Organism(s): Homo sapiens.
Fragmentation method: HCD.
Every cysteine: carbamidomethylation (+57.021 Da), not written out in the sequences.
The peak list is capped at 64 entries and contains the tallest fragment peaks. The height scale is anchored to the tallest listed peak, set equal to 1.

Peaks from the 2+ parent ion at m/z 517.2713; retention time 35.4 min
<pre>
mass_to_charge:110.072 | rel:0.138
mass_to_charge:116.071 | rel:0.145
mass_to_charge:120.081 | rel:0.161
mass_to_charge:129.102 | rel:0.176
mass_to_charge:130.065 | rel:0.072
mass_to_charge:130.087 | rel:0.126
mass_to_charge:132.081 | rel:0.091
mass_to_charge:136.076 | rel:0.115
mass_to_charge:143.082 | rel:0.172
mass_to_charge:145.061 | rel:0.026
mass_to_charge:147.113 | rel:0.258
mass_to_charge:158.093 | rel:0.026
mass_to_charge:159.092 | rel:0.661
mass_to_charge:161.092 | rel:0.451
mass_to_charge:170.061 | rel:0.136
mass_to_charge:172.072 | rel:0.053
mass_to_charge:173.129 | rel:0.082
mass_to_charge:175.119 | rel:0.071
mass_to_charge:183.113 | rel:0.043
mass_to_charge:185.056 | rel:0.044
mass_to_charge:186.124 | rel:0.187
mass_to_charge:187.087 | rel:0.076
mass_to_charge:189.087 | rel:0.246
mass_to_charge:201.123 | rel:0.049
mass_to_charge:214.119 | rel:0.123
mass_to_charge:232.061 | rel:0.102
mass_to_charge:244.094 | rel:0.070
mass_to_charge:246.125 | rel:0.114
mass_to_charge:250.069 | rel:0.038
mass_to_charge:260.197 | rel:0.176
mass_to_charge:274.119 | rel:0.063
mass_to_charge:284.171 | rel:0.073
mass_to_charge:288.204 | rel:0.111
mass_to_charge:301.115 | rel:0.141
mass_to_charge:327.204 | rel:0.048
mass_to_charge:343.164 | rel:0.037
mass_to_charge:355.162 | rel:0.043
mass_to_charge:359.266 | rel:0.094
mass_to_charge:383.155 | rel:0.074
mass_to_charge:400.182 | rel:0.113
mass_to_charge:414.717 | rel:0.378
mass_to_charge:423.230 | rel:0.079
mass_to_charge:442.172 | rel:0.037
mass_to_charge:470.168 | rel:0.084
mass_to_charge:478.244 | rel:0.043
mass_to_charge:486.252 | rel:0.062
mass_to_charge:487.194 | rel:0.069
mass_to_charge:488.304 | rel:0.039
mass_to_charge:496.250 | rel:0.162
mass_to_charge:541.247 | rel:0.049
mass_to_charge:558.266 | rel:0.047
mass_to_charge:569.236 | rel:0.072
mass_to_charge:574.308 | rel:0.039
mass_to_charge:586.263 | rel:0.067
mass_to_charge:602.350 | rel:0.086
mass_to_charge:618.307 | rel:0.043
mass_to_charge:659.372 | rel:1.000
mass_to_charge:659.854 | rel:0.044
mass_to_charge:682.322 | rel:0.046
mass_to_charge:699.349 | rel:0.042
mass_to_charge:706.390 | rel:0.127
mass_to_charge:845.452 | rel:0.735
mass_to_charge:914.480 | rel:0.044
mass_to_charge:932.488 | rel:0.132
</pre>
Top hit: TSWGNEVLK (very strong)
Modifications: none
Elemental formula: C46H72N12O15
Calculated mass: 1032.5240 Da
Mass error: +3.9 ppm
Intensity explained: 62%
From protein: N(6)-adenine-specific methyltransferase METTL4 (METTL4, Q8N3J2)
Position in protein: 450-458
Measured neutral mass: 1032.528 Da
Order not fixed by the main ion series: none
Marked peaks: 129.10 -> y1-H2O; 130.09 -> y1-NH3; 147.11 -> y1; 159.09 -> imm W; 161.09 -> a2; 172.07 -> GN internal; 189.09 -> b2; 244.09 -> NE internal; 246.13 -> SW-CO internal; 260.20 -> y2; 274.12 -> SW internal; 301.12 -> GNE internal; 343.16 -> NEV internal; 359.27 -> y3; 400.18 -> GNEV internal; 414.72 -> y7-NH3^2+; 423.23 -> y7^2+; 487.19 -> WGNE internal; 488.30 -> y4; 602.35 -> y5; 659.37 -> y6; 845.45 -> y7; 914.48 -> y8-H2O; 932.49 -> y8